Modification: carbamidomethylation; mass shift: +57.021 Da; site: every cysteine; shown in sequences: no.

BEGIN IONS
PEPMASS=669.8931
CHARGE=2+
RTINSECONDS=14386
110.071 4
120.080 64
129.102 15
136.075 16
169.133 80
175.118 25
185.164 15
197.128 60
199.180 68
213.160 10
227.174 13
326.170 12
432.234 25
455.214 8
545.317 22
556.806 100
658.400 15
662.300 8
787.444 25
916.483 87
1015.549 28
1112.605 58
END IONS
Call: LLPVEELIAWR [almost certain]
PTMs: none | Calculated monoisotopic mass: 1337.7707 Da | From protein: Ribonuclease Z (rnz, Q88FQ4) | Observed mass: 1337.772 Da | Order not shown by the fragments: A9-W10
Ions assigned:
- internal PV-CO, 169.133
- y(1), 175.118
- internal PV, 197.128
- a(2), 199.180
- b(2), 227.174
- internal PVE, 326.170
- y(3), 432.234
- internal PVEE, 455.214
- y(4), 545.317
- y(9)++, 556.806
- y(5), 658.400
- y(6), 787.444
- y(7), 916.483
- y(8), 1015.549
- y(9), 1112.605

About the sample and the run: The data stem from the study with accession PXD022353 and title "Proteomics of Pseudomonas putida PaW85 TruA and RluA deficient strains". Sample source (organism): Pseudomonas putida KT2440. Experimental condition: strain: PaW85 (KT2440 isogenic); material: whole cells; genotype: truA deletion; medium: M9 glucose + casamino acids; time: mid-log phase. Proteins were digested with trypsin. MS used: LTQ Orbitrap XL.